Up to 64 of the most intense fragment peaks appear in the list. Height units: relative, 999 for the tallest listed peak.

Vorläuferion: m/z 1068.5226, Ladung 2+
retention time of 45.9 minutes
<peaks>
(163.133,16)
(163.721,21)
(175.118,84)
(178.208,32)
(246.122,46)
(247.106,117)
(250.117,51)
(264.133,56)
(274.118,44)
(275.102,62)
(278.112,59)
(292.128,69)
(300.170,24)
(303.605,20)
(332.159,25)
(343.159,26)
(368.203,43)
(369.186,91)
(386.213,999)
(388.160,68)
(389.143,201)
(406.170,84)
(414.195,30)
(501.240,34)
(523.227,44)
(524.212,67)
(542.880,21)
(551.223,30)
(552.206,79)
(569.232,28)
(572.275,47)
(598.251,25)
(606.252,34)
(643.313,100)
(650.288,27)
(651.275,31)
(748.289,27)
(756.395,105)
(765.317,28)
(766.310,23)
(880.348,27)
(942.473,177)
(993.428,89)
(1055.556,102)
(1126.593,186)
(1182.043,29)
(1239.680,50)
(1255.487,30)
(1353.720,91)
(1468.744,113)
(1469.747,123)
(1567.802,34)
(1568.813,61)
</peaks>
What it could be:
- QYNYVDNLAIWLAADPNR, probability 99%
Chemical formula: C97H142N26O29 | Source protein: SusC-like TonB-dependent receptor (Fjoh_3525, A5FE36) | Location: 448-465 | Organism: Flavobacterium johnsoniae | Precursor neutral mass: 2135.031 Da
Annotation:
386.213: y3
389.143: b3-NH3
1126.593: y10
942.473: y8
1469.747: y13 iso1
1468.744: y13
756.395: y7
1055.556: y9
643.313: y6
1353.720: y12
369.186: y3-NH3
993.428: b8-NH3
406.170: b3
175.118: y1
552.206: b4-NH3
292.128: b2
388.160: b3-H2O
275.102: b2-NH3
1568.813: y14 iso1
278.112: int YN
264.133: a2
250.117: int YN-CO
1239.680: y11
572.275: y5
274.118: b2-H2O
368.203: y3-H2O
1567.802: y14
501.240: y4
651.275: b5-NH3
414.195: int DNLA
551.223: b4-H2O
569.232: b4
765.317: b6-H2O
650.288: b5-H2O
880.348: b7-NH3
343.159: int DNL
300.170: int IW

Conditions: The sample was taken from Flavobacterium johnsoniae UW101. Sample details: strain: UW101; material: soluble fraction; extract: SDS-PAGE gel bands, trypsin digest. Enzyme used for proteolysis: trypsin. Tandem mass spectra were obtained on Orbitrap Fusion Lumos.